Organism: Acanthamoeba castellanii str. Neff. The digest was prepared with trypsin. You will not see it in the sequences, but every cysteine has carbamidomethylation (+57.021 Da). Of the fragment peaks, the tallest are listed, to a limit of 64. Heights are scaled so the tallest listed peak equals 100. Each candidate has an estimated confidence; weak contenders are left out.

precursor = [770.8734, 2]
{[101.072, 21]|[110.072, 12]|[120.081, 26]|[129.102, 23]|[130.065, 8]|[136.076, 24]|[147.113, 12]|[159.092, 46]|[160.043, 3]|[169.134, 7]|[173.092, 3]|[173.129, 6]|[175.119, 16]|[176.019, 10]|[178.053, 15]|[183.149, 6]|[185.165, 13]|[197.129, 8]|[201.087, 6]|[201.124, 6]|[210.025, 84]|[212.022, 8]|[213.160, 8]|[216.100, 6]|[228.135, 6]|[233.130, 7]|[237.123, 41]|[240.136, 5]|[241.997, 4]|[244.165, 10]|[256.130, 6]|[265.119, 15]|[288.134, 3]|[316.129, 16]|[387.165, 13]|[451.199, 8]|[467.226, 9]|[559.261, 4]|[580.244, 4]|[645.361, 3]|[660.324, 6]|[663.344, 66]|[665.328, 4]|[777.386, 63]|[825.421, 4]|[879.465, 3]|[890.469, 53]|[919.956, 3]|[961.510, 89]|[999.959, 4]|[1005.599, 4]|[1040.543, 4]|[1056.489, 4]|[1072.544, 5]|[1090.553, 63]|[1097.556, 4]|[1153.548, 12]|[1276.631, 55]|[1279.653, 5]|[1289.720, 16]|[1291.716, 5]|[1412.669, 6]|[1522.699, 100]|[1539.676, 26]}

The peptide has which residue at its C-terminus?
Arginine, written R.

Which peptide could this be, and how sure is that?
TYWEALNPVYER, 0.99

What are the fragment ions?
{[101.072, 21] n/a|[110.072, 12] n/a|[120.081, 26] n/a|[129.102, 23] n/a|[130.065, 8] n/a|[136.076, 24] Imm-Y|[147.113, 12] n/a|[159.092, 46] Imm-W|[160.043, 3] n/a|[169.134, 7] internal PV-CO|[173.092, 3] internal EA-CO|[173.129, 6] n/a|[175.119, 16] y1|[176.019, 10] n/a|[178.053, 15] n/a|[183.149, 6] n/a|[185.165, 13] n/a|[197.129, 8] internal PV|[201.087, 6] internal EA|[201.124, 6] n/a|[210.025, 84] n/a|[212.022, 8] n/a|[213.160, 8] n/a|[216.100, 6] n/a|[228.135, 6] internal LN|[233.130, 7] n/a|[237.123, 41] a2|[240.136, 5] n/a|[241.997, 4] n/a|[244.165, 10] n/a|[256.130, 6] n/a|[265.119, 15] b2|[288.134, 3] internal WE-CO|[316.129, 16] internal WE|[387.165, 13] internal WEA|[451.199, 8] b3|[467.226, 9] y3|[559.261, 4] n/a|[580.244, 4] b4|[645.361, 3] n/a|[660.324, 6] n/a|[663.344, 66] y5|[665.328, 4] n/a|[777.386, 63] y6|[825.421, 4] n/a|[879.465, 3] n/a|[890.469, 53] y7|[919.956, 3] n/a|[961.510, 89] y8|[999.959, 4] n/a|[1005.599, 4] n/a|[1040.543, 4] n/a|[1056.489, 4] n/a|[1072.544, 5] y9-H2O|[1090.553, 63] y9|[1097.556, 4] n/a|[1153.548, 12] n/a|[1276.631, 55] y10|[1279.653, 5] n/a|[1289.720, 16] n/a|[1291.716, 5] n/a|[1412.669, 6] n/a|[1522.699, 100] n/a|[1539.676, 26] n/a}

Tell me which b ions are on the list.
b2, b3 and b4.